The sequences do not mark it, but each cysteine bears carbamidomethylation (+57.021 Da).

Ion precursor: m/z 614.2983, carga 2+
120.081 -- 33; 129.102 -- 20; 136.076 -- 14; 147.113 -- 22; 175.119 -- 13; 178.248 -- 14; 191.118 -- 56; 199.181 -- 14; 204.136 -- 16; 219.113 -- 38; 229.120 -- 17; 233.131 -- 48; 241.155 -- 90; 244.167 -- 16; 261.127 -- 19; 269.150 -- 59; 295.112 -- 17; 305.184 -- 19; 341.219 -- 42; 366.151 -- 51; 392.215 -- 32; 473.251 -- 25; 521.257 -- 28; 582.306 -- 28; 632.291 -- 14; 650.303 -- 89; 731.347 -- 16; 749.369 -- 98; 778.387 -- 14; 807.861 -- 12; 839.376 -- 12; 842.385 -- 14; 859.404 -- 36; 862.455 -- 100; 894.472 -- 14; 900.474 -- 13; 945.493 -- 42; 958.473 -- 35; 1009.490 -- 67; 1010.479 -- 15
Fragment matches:
120.081	imm(F)
129.102	y1-H2O
147.113	y1
191.118	a2
204.136	y2
219.113	b2
229.120	VE internal
233.131	M[Oxidation]L-CO internal
261.127	M[Oxidation]L internal
295.112	FM[Oxidation] internal
305.184	y3
366.151	b3
392.215	y4
521.257	y5
582.306	precursor-CH4SO(2+)
632.291	y6-H2O
650.303	y6
749.369	y7
862.455	y8
945.493	y9-CH4SO
1009.490	y9
ID: AFM[Oxidation]LVEESTGK
How sure: 0.99
PTMs: oxidation on M3
Calculated mass: 1226.5853 Da
Cleavages seen: 9 of 10
Order taken from the database: A1-F2

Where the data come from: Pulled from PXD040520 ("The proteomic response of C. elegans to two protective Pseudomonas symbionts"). Material from Caenorhabditis elegans was analysed. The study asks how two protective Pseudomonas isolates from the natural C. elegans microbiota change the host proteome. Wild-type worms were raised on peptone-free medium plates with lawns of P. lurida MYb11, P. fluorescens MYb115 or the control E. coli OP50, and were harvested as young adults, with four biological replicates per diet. Sample details: material: whole body; genotype: wild type; treatment: Escherichia coli OP50 (control); time: 12 h post L4 (young adult); medium: peptone-free medium plates. Digestion protease: trypsin. Recorded with HCD fragmentation (instrument: Orbitrap Fusion Lumos).